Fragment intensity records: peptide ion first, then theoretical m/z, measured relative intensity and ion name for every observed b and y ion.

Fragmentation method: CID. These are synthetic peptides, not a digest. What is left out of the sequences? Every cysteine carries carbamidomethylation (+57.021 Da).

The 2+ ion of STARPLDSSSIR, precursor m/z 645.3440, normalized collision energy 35
375.24, int 0.02 "y3"
416.23, int 0.15 "b4"
437.74, int 0.04 "y8++"
462.27, int 0.01 "y4"
501.75, int 0.02 "b10++"
515.79, int 0.03 "y9++"
549.30, int 1.00 "y5"
551.30, int 0.03 "y10++"
558.29, int 0.02 "b11++"
601.83, int 0.01 "y11++"
626.36, int 0.04 "b6"
664.33, int 0.04 "y6"
741.39, int 0.93 "b7"
828.42, int 0.02 "b8"
874.46, int 0.43 "y8"
915.45, int 0.02 "b9"
1002.49, int 0.06 "b10"
1115.57, int 0.08 "b11"

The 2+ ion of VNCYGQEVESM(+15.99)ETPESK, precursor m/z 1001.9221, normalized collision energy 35
363.19, int 0.01 "y3"
374.15, int 0.08 "b3"
460.24, int 1.00 "y4"
462.70, int 0.02 "y8++"
537.21, int 0.05 "b4"
561.29, int 0.25 "y5"
594.23, int 0.03 "b5"
690.33, int 0.18 "y6"
705.31, int 0.07 "y12++"
722.29, int 0.09 "b6"
815.35, int 0.05 "y14++"
837.37, int 0.17 "y7"
851.34, int 0.16 "b7"
895.37, int 0.59 "y15++"
924.40, int 0.67 "y8"
950.40, int 0.28 "b8"
952.39, int 0.17 "y16++"
1053.44, int 0.80 "y9"
1079.45, int 0.17 "b9"
1152.51, int 0.46 "y10"
1166.48, int 0.05 "b10"
1281.55, int 0.37 "y11"
1313.51, int 0.09 "b11"
1409.61, int 0.11 "y12"
1442.56, int 0.17 "b12"
1466.63, int 0.40 "y13"
1543.60, int 0.65 "b13"
1629.69, int 0.17 "y14"
1769.70, int 0.09 "b15"
1789.73, int 0.01 "y15"
1856.73, int 0.03 "b16"

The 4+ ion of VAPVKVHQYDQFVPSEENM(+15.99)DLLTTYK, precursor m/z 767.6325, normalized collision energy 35
310.18, int 0.05 "y2"
367.23, int 0.01 "b4"
411.22, int 0.10 "y3"
500.75, int 0.06 "y8++"
504.61, int 0.02 "b13+++"
511.79, int 0.01 "b9++"
512.27, int 0.30 "y4"
557.78, int 0.14 "y9++"
569.31, int 0.02 "b10++"
594.40, int 0.02 "b6"
622.30, int 0.12 "y10++"
625.36, int 0.25 "y5"
633.34, int 0.05 "b11++"
690.01, int 0.03 "b18+++"
706.87, int 0.23 "b12++"
730.33, int 0.05 "y12++"
731.46, int 0.04 "b7"
738.44, int 0.13 "y6"
739.02, int 0.44 "b19+++"
756.40, int 1.00 "b13++"
777.36, int 0.03 "b20+++"
778.86, int 0.05 "y13++"
804.93, int 0.03 "b14++"
815.06, int 0.15 "b21+++"
828.40, int 0.04 "y14++"
848.45, int 0.10 "b15++"
853.47, int 0.56 "y7"
859.51, int 0.02 "b8"
886.44, int 0.13 "b23+++"
901.93, int 0.01 "y15++"
912.97, int 0.20 "b16++"
920.12, int 0.04 "b24+++"
966.47, int 0.04 "y24+++"
974.47, int 0.04 "b25+++"
977.49, int 0.24 "b17++"
1000.50, int 0.08 "y8"
1023.47, int 0.03 "y17++"
1034.51, int 0.07 "b18++"
1108.03, int 0.01 "b19++"
1114.54, int 0.08 "y9"
1165.54, int 0.09 "b20++"
1222.08, int 0.04 "b21++"
1243.59, int 0.02 "y10"
1412.73, int 0.02 "b12"
1511.80, int 0.01 "b13"
1556.71, int 0.02 "y13"

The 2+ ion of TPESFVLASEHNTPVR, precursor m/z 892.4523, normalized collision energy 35
328.15, int 0.03 "b3"
371.24, int 0.13 "y3"
415.18, int 0.04 "b4"
470.24, int 0.01 "y8++"
472.29, int 0.09 "y4"
562.25, int 0.07 "b5"
586.33, int 0.19 "y5"
599.79, int 0.02 "b11++"
611.83, int 0.03 "y11++"
661.32, int 0.17 "b6"
685.36, int 0.08 "y12++"
723.39, int 0.42 "y6"
728.88, int 0.23 "y13++"
755.86, int 0.03 "b14++"
774.40, int 0.11 "b7"
793.40, int 0.19 "y14++"
805.40, int 0.02 "b15++"
841.93, int 0.10 "y15++"
845.44, int 0.12 "b8"
852.43, int 0.27 "y7"
939.46, int 0.93 "y8"
1010.50, int 1.00 "y9"
1061.52, int 0.05 "b10"
1123.59, int 0.93 "y10"
1198.57, int 0.13 "b11"
1222.65, int 0.39 "y11"
1312.62, int 0.17 "b12"
1369.72, int 0.13 "y12"
1413.66, int 0.20 "b13"
1456.75, int 0.07 "y13"
1585.80, int 0.05 "y14"
1609.79, int 0.08 "b15"

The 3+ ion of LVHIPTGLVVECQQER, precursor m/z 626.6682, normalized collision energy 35
213.16, int 0.05 "b2"
280.68, int 0.02 "b5++"
304.16, int 0.14 "y2"
359.72, int 0.02 "b7++"
360.66, int 0.09 "y5++"
416.26, int 0.14 "b8++"
425.18, int 0.14 "y6++"
432.22, int 0.11 "y3"
463.30, int 0.05 "b4"
465.79, int 0.57 "b9++"
474.71, int 0.36 "y7++"
515.33, int 0.36 "b10++"
524.25, int 0.11 "y8++"
560.28, int 0.18 "y4"
579.85, int 0.45 "b11++"
580.79, int 0.18 "y9++"
609.30, int 1.00 "y10++"
659.86, int 0.11 "b12++"
661.40, int 0.07 "b6"
708.35, int 0.05 "y12++"
718.42, int 0.07 "b7"
720.31, int 0.39 "y5"
723.89, int 0.16 "b13++"
764.89, int 0.05 "y13++"
787.92, int 0.20 "b14++"
831.51, int 0.25 "b8"
833.42, int 0.07 "y14++"
849.35, int 0.45 "y6"
852.44, int 0.23 "b15++"
882.96, int 0.09 "y15++"
930.58, int 0.39 "b9"
948.42, int 0.23 "y7"
1029.65, int 0.07 "b10"
1158.69, int 0.02 "b11"

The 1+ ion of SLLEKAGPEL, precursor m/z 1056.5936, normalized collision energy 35
314.21, int 0.08 "b3"
358.20, int 0.02 "y3"
415.22, int 0.07 "y4"
443.25, int 0.29 "b4"
486.26, int 0.05 "y5"
571.34, int 0.21 "b5"
614.35, int 0.52 "y6"
642.38, int 1.00 "b6"
699.40, int 0.87 "b7"
743.39, int 0.20 "y7"
796.46, int 0.04 "b8"
856.48, int 0.20 "y8"
925.50, int 0.67 "b9"
969.56, int 0.02 "y9"

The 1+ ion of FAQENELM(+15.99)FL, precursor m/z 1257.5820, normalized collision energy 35
426.21, int 0.04 "y3"
476.21, int 0.02 "b4"
539.29, int 0.03 "y4"
590.26, int 0.07 "b5"
668.33, int 0.03 "y5"
719.30, int 0.16 "b6"
782.38, int 0.11 "y6"
832.38, int 0.30 "b7"
911.42, int 0.06 "y7"
979.42, int 0.55 "b8"
1039.48, int 0.16 "y8"
1110.51, int 0.03 "y9"
1126.49, int 1.00 "b9"

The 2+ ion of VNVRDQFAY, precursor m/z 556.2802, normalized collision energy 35
182.08, int 0.28 "y1"
214.12, int 0.08 "b2"
253.12, int 0.26 "y2"
313.19, int 0.03 "b3"
400.19, int 0.11 "y3"
430.22, int 0.11 "b7++"
449.72, int 0.06 "y7++"
465.74, int 1.00 "b8++"
469.29, int 0.09 "b4"
506.75, int 0.02 "y8++"
528.25, int 0.19 "y4"
584.32, int 0.07 "b5"
643.27, int 0.03 "y5"
712.37, int 0.19 "b6"
799.37, int 0.12 "y6"
859.44, int 0.53 "b7"
898.44, int 0.13 "y7"
930.48, int 0.85 "b8"
1012.48, int 0.01 "y8"

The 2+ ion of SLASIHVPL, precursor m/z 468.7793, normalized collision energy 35
201.12, int 0.40 "b2"
229.15, int 0.27 "y2"
233.14, int 0.01 "y4++"
272.16, int 0.13 "b3"
328.22, int 0.08 "y3"
354.71, int 0.02 "b7++"
359.19, int 0.06 "b4"
368.72, int 0.12 "y7++"
403.23, int 0.09 "b8++"
425.26, int 0.03 "y8++"
578.37, int 0.10 "y5"
609.34, int 0.08 "b6"
665.40, int 0.28 "y6"
708.40, int 0.32 "b7"
736.44, int 1.00 "y7"
805.46, int 0.01 "b8"

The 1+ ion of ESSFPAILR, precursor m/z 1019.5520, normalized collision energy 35
401.29, int 0.05 "y3"
472.32, int 0.02 "y4"
569.38, int 0.16 "y5"
619.27, int 0.02 "b6"
716.45, int 0.11 "y6"
732.36, int 0.02 "b7"
803.48, int 0.09 "y7"
845.44, int 0.02 "b8"
890.51, int 1.00 "y8"

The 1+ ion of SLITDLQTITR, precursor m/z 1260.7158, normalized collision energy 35
490.30, int 0.01 "y4"
530.28, int 0.02 "b5"
618.36, int 0.03 "y5"
643.37, int 0.01 "b6"
731.44, int 1.00 "y6"
771.42, int 0.01 "b7"
846.47, int 0.03 "y7"
872.47, int 0.04 "b8"
947.52, int 0.02 "y8"
1060.60, int 0.01 "y9"
1173.68, int 0.01 "y10"